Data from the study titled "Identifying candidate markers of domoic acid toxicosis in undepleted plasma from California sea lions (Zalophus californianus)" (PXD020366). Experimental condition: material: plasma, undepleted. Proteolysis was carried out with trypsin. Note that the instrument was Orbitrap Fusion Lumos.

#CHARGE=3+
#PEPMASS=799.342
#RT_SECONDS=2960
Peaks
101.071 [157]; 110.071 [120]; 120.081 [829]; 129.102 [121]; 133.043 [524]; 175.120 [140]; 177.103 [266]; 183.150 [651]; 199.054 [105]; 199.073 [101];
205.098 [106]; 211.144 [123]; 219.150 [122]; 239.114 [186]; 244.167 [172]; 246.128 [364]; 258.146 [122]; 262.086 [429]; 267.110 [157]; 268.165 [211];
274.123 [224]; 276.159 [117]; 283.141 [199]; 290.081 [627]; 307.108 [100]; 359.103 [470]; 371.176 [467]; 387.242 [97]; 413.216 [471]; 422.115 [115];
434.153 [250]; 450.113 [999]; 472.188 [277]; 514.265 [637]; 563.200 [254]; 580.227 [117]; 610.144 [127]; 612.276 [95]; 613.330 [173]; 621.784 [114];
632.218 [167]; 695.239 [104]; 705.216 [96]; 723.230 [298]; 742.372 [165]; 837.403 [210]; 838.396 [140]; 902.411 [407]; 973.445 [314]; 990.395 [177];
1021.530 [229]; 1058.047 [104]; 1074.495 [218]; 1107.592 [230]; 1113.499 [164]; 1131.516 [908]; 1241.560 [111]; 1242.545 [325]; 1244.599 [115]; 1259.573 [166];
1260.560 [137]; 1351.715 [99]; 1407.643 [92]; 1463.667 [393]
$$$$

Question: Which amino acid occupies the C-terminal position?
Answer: The residue is lysine (K).

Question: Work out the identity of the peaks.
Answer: y2+ +EK (276.159) | y3+ +H (413.216) | y4+ +T (514.265) | y5+ +V (613.330) | y6+ +E (742.372) | y7+ +C[+57.0215] (902.411) | y8+ +A (973.445) | y9+ +T (1074.495) | y10+ +G (1131.516) | y11+ +Q (1259.573) | y13+ +GF (1463.667) | y15++ +PI (837.403) | b2+ +C[+57.0215]E (290.081) | b3+ +C[+57.0215] (450.113) | b4+ +I (563.200) | b5+ +C[+57.0215] (723.230) | b8+ +PIG (990.395) | y1-H2O+ (129.102) | y2-H2O+ (258.146) | y10-H2O+ (1113.499) | y11-H2O+ (1241.560) | y11-NH3+ (1242.545) | y11-NH3++ (621.784) | b5-H2O+ (705.216) | a1+ (133.043) | a2+ (262.086) | a3+ (422.115) | a5+ (695.239) | int GF-CO (177.103) | int PI-CO (183.150) | int GF (205.098) | int PI (211.144) | int TH (239.114) | int C[+57.0215]I-CO (246.128) | int HE (267.110) | int PIG (268.165) | int C[+57.0215]I (274.123) | int IC[+57.0215]P (371.176) | int C[+57.0215]IC[+57.0215] (434.153) | imm Q (101.071) | imm H (110.071) | imm F (120.081)

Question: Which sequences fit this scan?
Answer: C[+57.0215]EC[+57.0215]IC[+57.0215]PIGFQGTAC[+57.0215]EVTHEK (very high, 99%)

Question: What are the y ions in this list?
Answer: y2, y3, y4, y5, y6, y7, y8, y9, y10, y11, y13 and y15.

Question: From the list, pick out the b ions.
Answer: b2, b3, b4, b5 and b8.

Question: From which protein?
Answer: Complement component C8 beta chain (C8B, A0A6J2C621), residues 521 to 540.

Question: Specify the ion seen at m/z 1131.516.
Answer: The peak at m/z 1131.516 is assigned to y10+, which represents the last 10 residues (GTACEVTHEK), charge 1+.